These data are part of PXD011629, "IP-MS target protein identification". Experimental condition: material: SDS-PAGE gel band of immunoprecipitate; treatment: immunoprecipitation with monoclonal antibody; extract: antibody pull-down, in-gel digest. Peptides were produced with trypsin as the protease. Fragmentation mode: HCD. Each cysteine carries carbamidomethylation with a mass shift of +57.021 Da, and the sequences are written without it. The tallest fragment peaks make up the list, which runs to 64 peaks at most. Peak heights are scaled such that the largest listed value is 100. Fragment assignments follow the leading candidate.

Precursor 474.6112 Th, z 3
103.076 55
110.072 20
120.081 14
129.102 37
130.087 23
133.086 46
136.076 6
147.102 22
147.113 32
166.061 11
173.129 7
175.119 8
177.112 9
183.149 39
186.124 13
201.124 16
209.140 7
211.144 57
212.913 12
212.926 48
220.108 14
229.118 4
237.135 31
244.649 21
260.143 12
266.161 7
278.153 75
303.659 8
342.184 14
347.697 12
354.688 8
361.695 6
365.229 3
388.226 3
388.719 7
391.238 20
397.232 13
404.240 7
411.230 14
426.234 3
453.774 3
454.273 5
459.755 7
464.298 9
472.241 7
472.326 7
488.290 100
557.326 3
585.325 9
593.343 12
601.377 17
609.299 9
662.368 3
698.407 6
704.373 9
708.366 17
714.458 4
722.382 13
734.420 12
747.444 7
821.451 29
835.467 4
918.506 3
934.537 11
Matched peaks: y1 +K 147.113, y2 +M 278.153, y3 +I 391.238, y4 +P 488.290, y4++ 244.649, y5 +L 601.377, y6 +L 714.458, b2 +VH 237.135, b3 +K 365.229, b4 +V 464.298, b5 +E 593.343, b6 +D 708.366, b6++ 354.688, b7 +L 821.451, b7++ 411.230, b8 +L 934.537, y1-H2O 129.102, y1-NH3 130.087, y2-H2O 260.143, a2 209.140, int(LP-CO) 183.149, int(VE-CO) 201.124, int(LP) 211.144, int(VE) 229.118, int(HK) 266.161, int(PIM) 342.184, int(KVED) 472.241, immonium H 110.072
Match: VHKVEDLLPIMK
Estimated probability: 0.99
Modifications: none
Molecular formula: C65H112N16O17S
Theoretical neutral mass: 1420.8112 Da
Bonds covered: 10 of 11
Organism: Homo sapiens
Precursor neutral mass: 1420.812 Da